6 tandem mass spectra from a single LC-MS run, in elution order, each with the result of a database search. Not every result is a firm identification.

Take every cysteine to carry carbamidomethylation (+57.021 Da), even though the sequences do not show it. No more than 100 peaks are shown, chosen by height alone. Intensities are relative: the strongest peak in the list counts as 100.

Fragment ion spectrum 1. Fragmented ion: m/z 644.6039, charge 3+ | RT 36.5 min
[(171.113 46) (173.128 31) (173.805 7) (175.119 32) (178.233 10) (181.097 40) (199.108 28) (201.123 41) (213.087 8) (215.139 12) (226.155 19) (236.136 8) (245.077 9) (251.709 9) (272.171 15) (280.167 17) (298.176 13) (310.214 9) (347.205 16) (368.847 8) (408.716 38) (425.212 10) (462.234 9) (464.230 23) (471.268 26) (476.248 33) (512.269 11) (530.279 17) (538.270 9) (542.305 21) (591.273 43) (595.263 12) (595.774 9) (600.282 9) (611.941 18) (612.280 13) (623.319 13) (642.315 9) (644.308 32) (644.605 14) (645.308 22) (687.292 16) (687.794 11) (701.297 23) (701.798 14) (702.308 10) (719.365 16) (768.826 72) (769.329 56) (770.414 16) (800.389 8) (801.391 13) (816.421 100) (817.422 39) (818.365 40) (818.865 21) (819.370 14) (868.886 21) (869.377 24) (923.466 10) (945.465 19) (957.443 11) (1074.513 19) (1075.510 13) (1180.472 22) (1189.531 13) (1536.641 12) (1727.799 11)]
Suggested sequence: PTVYS(ph)DDEEPKDETAR
Reliability: 99%
Mass error: +3.4 ppm; Matched intensity: 69%; Source protein: Membrane-associated progesterone receptor component 1 (Pgrmc1, O55022)
Fragment annotation: y7 = 816.421; y13-H3PO4++ = 768.826; y13-H3PO4++ 13C = 769.329; a2 = 171.113; y5 = 591.273; internal-TV = 201.123; y14-H3PO4++ = 818.365; b2-H2O = 181.097; y7 13C = 817.422; y7++ = 408.716; y4 = 476.248; y1 = 175.119; internal-TV-CO = 173.128; b2 = 199.108; y8-H2O++ = 464.230; y14-H3PO4++ 13C = 818.865; y15-H3PO4++ = 868.886; y8 = 945.465; internal-PK = 226.155; y9 = 1074.513; p-H3PO4+++ = 611.941; b3-H2O = 280.167; y3 = 347.205; y6 = 719.365; y12-H3PO4++ = 687.292; p+++ = 644.605; y14-H3PO4++ 13C2 = 819.370; p-H3PO4+++ 13C = 612.280; y10 = 1189.531; y9 13C = 1075.510; b3 = 298.176; y13-H3PO4 = 1536.641; y10++ = 595.263; y12-H3PO4++ 13C = 687.794; internal-DE = 245.077

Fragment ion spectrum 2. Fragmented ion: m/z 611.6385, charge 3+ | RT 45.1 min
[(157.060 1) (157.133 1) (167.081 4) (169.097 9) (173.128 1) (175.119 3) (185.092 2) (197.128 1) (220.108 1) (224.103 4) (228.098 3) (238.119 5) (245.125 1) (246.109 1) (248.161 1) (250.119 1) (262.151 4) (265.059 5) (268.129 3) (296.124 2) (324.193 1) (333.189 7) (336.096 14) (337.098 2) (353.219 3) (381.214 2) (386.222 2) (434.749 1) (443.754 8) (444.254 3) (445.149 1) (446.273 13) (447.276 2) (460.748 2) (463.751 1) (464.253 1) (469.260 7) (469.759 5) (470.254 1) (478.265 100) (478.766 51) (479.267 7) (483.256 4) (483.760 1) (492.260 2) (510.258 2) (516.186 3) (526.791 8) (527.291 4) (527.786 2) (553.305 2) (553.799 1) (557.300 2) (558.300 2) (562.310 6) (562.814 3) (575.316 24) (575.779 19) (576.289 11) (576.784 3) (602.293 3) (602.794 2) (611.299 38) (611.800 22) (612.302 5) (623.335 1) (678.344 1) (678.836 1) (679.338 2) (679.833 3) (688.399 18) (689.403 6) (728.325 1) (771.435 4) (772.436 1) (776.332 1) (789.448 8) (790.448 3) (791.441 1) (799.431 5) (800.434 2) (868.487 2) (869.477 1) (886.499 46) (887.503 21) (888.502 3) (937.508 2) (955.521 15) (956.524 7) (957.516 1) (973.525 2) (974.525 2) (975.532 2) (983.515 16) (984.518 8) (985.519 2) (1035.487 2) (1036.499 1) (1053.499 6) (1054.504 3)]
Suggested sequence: VPSPFRPSALPGM(ox)CGSR with an M+1 precursor
Reliability: 30%
Fragment annotation: p+++ = 611.299; b11++ = 575.316; b10++ = 526.791; y2 = 262.151; b10++ 13C = 527.291; y1 = 175.119; a4 = 353.219; b4 = 381.214; b9++ = 470.254; b2 = 197.128; y2-NH3 = 245.125

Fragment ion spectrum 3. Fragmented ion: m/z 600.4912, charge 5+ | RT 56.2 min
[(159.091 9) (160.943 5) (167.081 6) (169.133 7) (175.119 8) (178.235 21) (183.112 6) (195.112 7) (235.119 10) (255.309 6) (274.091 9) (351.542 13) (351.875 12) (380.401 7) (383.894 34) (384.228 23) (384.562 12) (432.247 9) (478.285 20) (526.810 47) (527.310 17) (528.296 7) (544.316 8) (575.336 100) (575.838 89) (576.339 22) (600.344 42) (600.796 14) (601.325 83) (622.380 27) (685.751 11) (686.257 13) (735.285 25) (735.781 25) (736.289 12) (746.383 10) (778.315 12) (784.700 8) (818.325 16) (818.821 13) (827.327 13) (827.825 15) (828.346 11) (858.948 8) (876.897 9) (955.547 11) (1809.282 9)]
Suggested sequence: S(ph)HSDN(deam)GTDAFKEVPSPVPPPHVPPRPR
Reliability: 90%
Mass error: +2.1 ppm; Matched intensity: 65%; Source protein: Sorbin and SH3 domain-containing protein 2 (Sorbs2, Q3UTJ2)
Fragment annotation: y10++ = 575.336; y10++ 13C = 575.838; y9++ = 526.810; y10+++ = 383.894; y5 = 622.380; b13++ = 735.285; b13++ 13C = 735.781; y10+++ 13C = 384.228; y10++ 13C2 = 576.339; y8++ = 478.285; y9++ 13C = 527.310; b15-H2O++ = 818.325; b15++ 13C = 827.825; b12++ 13C = 686.257; b15-H2O++ 13C = 818.821; y9+++ = 351.542; b15++ = 827.327; y10+++ 13C2 = 384.562; b13++ 13C2 = 736.289; y9+++ 13C = 351.875; b12++ = 685.751; internal-PH = 235.119; y1 = 175.119; internal-PPPHV = 528.296; internal-PP = 195.112

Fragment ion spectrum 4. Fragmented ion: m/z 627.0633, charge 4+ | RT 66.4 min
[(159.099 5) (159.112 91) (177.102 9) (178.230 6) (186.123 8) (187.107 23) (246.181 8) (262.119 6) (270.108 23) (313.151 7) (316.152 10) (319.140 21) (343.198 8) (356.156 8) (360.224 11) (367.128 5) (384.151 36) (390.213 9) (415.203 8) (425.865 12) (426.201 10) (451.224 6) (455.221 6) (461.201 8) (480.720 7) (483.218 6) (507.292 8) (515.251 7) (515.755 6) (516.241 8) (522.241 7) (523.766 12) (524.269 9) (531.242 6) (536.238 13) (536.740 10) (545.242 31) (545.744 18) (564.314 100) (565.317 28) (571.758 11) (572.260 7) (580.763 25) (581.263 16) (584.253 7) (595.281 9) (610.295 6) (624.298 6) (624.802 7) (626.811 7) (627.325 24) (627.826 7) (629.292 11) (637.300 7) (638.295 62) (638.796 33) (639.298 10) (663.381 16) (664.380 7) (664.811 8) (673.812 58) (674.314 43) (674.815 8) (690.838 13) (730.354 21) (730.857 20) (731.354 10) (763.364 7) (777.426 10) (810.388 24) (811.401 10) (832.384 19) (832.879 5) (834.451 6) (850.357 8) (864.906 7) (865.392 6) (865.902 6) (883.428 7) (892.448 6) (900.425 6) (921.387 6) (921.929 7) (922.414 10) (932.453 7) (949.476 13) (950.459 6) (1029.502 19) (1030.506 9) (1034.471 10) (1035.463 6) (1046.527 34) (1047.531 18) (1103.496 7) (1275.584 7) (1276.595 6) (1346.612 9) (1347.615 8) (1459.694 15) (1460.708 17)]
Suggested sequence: no confident match

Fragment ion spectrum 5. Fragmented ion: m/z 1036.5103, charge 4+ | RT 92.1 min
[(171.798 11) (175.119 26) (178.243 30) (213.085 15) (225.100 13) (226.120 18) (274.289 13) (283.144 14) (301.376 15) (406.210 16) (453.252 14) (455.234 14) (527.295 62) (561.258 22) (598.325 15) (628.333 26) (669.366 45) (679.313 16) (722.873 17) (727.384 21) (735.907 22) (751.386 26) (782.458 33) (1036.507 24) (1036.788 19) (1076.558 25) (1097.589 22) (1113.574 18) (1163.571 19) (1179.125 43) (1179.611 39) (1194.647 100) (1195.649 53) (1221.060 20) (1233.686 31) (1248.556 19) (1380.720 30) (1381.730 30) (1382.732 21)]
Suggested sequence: SS(ph)PPRPQPPPPLLGTVSSPSSS(ph)PTHLWPSEVIAAPPSAR with an M+1 precursor
Reliability: 20%
Alternatives: SS(ph)PPRPQPPPPLLGTVSS(ph)PSSSPTHLWPSEVIAAPPSAR with an M+1 precursor (confidence 15%); S(ph)SPPRPQPPPPLLGTVSSPSSS(ph)PTHLWPSEVIAAPPSAR with an M+1 precursor (confidence 10%); S(ph)SPPRPQPPPPLLGTVSS(ph)PSSSPTHLWPSEVIAAPPSAR with an M+1 precursor (confidence 10%)
Localization is not certain.
Fragment annotation (first sequence): y12 = 1194.647; y5 = 527.295; y12 13C = 1195.649; y7 = 669.366; y8 = 782.458; b12-H3PO4 = 1233.686; y13 = 1380.720; y13 13C = 1381.730; y1 = 175.119; b14++ = 751.386; b10++ = 561.258; y11 = 1097.589; y13 13C2 = 1382.732; y23++ = 1221.060; internal-PQ = 226.120; b13++ = 722.873; y6 = 598.325

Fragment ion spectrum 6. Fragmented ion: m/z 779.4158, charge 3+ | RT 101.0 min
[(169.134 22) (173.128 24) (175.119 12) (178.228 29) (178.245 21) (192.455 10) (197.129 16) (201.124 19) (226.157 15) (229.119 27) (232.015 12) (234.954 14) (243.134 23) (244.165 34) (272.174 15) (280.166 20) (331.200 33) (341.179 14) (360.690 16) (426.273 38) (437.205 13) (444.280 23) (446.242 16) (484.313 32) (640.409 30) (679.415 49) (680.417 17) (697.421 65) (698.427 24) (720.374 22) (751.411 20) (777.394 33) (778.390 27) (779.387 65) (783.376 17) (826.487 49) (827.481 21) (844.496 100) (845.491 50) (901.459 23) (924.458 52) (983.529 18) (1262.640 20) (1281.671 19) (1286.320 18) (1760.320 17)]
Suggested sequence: IEKLPSISDLDSIFGPVLS(ph)PK with an M+1 precursor
Reliability: 80%
Alternatives: IEKLPSISDLDS(ph)IFGPVLSPK with an M+1 precursor (confidence 10%)
Localization is not certain.
Source protein: SH3-containing GRB2-like protein 3-interacting protein 1 (Sgip1, Q8VD37)
Fragment annotation (first sequence): y8 = 924.458; y7-H3PO4 = 679.415; y8-H3PO4 = 826.487; y4-H3PO4 = 426.273; y2 = 244.165; y7 = 777.394; b4 = 484.313; y7 13C = 778.390; b2 = 243.134; y6 = 720.374; b12-NH3 = 1281.671; b9 = 983.529; y7-H3PO4 13C = 680.417; y6++ = 360.690; y2-H2O = 226.157

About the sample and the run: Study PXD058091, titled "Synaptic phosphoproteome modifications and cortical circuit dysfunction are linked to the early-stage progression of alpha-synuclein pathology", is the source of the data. The biological material was derived from Mus musculus. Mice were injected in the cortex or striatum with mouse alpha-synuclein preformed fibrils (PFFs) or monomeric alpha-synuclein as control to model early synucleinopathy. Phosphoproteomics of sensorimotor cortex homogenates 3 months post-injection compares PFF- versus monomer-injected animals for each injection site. Digested with trypsin. Instrument = Orbitrap Fusion Lumos; fragmentation = HCD.